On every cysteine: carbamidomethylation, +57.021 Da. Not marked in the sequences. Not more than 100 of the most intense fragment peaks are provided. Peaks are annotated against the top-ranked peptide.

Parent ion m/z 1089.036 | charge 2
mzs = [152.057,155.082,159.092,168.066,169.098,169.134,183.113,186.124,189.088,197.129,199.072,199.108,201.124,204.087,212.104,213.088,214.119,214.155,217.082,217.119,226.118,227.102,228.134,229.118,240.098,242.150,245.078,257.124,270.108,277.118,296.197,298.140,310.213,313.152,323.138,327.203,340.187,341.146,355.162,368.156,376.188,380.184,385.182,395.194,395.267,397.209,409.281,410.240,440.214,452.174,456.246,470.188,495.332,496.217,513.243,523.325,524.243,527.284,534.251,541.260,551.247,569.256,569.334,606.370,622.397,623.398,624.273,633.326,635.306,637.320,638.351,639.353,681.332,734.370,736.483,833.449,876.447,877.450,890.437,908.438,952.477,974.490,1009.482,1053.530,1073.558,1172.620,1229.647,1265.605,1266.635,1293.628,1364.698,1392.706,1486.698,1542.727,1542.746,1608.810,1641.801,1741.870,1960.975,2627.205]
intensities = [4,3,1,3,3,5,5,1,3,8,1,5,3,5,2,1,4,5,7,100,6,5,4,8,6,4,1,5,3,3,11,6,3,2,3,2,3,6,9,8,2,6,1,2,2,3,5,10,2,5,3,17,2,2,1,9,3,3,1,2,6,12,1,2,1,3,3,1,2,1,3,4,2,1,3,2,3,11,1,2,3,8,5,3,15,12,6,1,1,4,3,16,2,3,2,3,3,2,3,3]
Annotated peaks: 217.119 [y2 +PT] | 380.184 [y3 +Y] | 1608.810 [y14] | 440.214 [b5] | 569.256 [b6 +E] | 908.438 [b9 +PEL] | 1009.482 [b10 +T] | 1266.635 [b12 +KE] | 1542.727 [b14 +FE] | 1641.801 [b15 +V] | 1960.975 [b18 +VGY] | 199.108 [y2-H2O] | 1364.698 [y12-H2O] | 551.247 [b6-H2O] | 890.437 [b9-H2O] | 541.260 [a6] | 226.118 [internal GPA] | 270.108 [internal DGP] | 298.140 [internal PAE] | 340.187 [internal PEL] | 341.146 [internal DGPA] | 355.162 [internal GPAE] | 376.188 [internal FEV] | 395.194 [internal PAEP] | 637.320 [internal PAEPEL]
Possible peptides:
#1 VDGPAEPELTKEFEVVGYPT | probable
Chemical formula: C99H149N21O34; Monoisotopic mass: 2176.0576 Da; Cleavages seen: 9 of 19; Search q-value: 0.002; From protein: Protein disulfide-isomerase A2 (Pdia2, D3Z6P0); Residues: 103-122; Taxon: Mus musculus; Order not shown by the fragments: V1-A5, P7-L9, K11-E12, F13-E14, V16-G17, P19-T20

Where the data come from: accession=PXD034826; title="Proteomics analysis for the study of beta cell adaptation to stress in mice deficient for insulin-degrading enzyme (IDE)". Taxonomy: Mus musculus. Sample conditions: strain: NOD; material: pancreatic islets. Protein cleavage by trypsin. The peptides were measured on timsTOF. Charge deconvolution was applied to those fragments whose charge was readable.